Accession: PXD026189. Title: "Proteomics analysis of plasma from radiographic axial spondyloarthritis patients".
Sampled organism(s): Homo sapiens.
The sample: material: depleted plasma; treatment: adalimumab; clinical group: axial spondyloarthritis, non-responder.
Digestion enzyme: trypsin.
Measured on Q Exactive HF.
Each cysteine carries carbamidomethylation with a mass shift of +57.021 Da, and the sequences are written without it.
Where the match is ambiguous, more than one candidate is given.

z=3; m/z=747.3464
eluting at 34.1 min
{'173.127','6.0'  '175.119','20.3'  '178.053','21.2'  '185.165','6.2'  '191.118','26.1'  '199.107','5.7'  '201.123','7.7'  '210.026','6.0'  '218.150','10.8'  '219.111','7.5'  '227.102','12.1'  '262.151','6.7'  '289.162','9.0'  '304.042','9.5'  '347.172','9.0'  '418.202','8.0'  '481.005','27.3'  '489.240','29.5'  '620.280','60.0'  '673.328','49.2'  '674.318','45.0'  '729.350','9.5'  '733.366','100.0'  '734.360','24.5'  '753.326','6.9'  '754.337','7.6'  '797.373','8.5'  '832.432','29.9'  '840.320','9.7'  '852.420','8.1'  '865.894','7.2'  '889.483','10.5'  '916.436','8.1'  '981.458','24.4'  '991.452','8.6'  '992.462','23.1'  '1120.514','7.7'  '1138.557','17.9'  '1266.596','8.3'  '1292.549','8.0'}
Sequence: AFQYHSKEQ[Deamidated]QCVIMAENR (0.80); or AFQYHSKEQQ[Deamidated]CVIMAENR (0.15)
Ions assigned (first sequence): 175.119 -> y1 | 191.118 -> a2 | 219.111 -> b2 | 289.162 -> y2 | 347.172 -> b3 | 418.202 -> y3 | 489.240 -> y4 | 620.280 -> y5 | 733.366 -> y6 | 754.337 -> b12++ | 797.373 -> y13++ | 832.432 -> y7 | 865.894 -> y14++ | 991.452 -> b8 | 992.462 -> y8 | 1120.514 -> b9